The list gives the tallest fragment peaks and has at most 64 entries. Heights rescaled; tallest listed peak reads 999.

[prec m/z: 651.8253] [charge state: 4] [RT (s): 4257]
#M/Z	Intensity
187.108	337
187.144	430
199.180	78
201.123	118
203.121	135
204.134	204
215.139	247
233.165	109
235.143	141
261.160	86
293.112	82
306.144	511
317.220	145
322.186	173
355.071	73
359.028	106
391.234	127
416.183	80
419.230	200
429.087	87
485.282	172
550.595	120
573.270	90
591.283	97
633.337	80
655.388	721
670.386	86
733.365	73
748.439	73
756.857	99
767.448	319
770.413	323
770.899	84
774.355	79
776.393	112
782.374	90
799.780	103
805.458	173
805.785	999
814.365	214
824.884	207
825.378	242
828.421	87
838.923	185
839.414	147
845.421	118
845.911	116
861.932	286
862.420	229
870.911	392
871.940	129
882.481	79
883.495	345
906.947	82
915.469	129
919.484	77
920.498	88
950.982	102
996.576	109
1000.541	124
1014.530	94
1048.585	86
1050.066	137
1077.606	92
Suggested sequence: QGLYELSASN(+0.98)FELHVAQGDHFIK, 0.50; alternatively QGLYELSASNFELHVAQ(+0.98)GDHFIK, 0.05
The site of the modification is ambiguous.
Measured neutral mass: 2603.272 Da
Annotation (first sequence):
| m/z | ion |
|---|---|
| 204.134 | y3^2+ |
| 573.270 | b5-18 |
| 591.283 | b5 |
| 770.899 | y13^2+ |
| 774.355 | b7-17 |
| 782.374 | b21^3+ |
| 828.421 | y14^2+ |
| 845.421 | b15^2+ |
| 862.420 | b8 |
| 871.940 | y15^2+ |
| 915.469 | y8 |
| 950.982 | y17^2+ |
| 1014.530 | y9 |

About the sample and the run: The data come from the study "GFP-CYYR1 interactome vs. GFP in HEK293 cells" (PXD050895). Taxonomy: Homo sapiens. Digestion enzyme: trypsin. Tandem mass spectra were obtained on Q Exactive HF-X by means of HCD fragmentation.